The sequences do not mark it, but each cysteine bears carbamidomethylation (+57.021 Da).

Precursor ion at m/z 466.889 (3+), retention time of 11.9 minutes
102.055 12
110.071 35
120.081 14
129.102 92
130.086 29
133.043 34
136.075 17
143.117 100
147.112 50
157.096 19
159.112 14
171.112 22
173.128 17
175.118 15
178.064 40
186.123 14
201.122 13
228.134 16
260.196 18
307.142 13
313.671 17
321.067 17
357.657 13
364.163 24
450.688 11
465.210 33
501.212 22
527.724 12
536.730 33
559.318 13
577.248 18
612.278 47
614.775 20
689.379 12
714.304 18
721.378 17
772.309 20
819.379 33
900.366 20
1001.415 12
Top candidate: GIGVATGEHCQNR
Conf.: 0.99
PTMs: only the fixed ones
Explained intensity: 41%
Protein match: Mitochondrial enolase superfamily member 1 (LOC116297186, A0A6P8HXY0)
Location: 295-307
Measured neutral mass: 1397.645 Da
Peptide ends: one end was not made by the enzyme
Fragment annotation: {"imm(E)": 102.055, "imm(H)": 110.071, "imm(C(cam))": 133.043, "a(2)": 143.117, "b(2)": 171.112, "y(1)": 175.118, "b(3)": 228.134, "y(5)++": 357.657, "y(7)++": 450.688, "y(8)++": 501.212, "y(9)-H2O++": 527.724, "y(9)++": 536.730, "y(4)": 577.248, "y(11)++": 614.775, "y(5)": 714.304, "y(7)": 900.366, "y(8)": 1001.415}

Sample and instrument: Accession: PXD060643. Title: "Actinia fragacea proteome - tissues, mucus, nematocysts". Biological source: Actinia fragacea. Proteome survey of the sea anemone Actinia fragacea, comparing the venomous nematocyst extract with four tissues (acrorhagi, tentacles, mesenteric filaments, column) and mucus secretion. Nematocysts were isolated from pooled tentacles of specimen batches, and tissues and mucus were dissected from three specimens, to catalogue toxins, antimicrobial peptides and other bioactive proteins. Conditions of this sample: extract: SDT buffer protein extract, trypsin digest. Protease: trypsin. Acquisition: HCD on Q Exactive HF.